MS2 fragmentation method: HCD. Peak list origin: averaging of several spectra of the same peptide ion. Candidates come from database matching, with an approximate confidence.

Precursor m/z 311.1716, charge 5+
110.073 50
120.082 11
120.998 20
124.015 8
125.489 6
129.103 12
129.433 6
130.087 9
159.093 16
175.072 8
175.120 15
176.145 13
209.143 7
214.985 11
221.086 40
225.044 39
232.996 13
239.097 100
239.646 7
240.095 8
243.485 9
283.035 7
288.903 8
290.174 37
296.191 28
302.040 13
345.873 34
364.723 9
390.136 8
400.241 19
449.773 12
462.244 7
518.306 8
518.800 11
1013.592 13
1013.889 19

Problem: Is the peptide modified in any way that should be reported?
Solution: No, there is none to report.

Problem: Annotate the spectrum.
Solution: y(1) (175.120); y(3)++ (239.646); y(4)++ (296.191); y(5)++ (364.723); y(5)+++ (243.485); y(6)++ (400.241); y(7)++ (449.773); y(8)++ (518.306); y(8)+++ (345.873); imm. H (110.073); imm. F (120.082); imm. W (159.093)

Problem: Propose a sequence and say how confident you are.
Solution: KDSWHVAHIFRR [firm]